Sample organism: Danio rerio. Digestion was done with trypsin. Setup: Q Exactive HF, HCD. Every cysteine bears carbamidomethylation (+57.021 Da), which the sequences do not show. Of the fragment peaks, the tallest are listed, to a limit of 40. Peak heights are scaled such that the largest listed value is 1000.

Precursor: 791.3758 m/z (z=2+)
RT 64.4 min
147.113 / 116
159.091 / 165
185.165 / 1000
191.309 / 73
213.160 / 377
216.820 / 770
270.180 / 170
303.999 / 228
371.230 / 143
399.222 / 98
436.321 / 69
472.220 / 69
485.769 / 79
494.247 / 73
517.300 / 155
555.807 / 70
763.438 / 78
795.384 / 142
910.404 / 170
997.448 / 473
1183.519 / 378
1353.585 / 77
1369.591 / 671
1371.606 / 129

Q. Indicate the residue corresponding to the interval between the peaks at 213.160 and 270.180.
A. The gap is 57.020, which matches glycine (G), residue mass 57.021.

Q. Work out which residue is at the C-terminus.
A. K, that is, lysine.

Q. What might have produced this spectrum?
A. IVGEWSDYDQEIK, 99%

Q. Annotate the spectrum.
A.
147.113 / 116 y1
159.091 / 165 imm W
185.165 / 1000 a2
191.309 / 73 ?
213.160 / 377 b2
216.820 / 770 ?
270.180 / 170 b3
303.999 / 228 ?
371.230 / 143 y3-H2O
399.222 / 98 b4
436.321 / 69 ?
472.220 / 69 internal VGEW
485.769 / 79 ?
494.247 / 73 ?
517.300 / 155 y4
555.807 / 70 ?
763.438 / 78 ?
795.384 / 142 y6
910.404 / 170 y7
997.448 / 473 y8
1183.519 / 378 y9
1353.585 / 77 ?
1369.591 / 671 y11
1371.606 / 129 ?

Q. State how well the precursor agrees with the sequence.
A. The m/z should be 791.3752 in theory, so the error is +0.8 ppm.

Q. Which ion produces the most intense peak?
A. The ion a2 accounts for m/z 185.165: the first 2 residues (IV), charge 1+, minus CO.

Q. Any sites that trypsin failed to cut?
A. None present.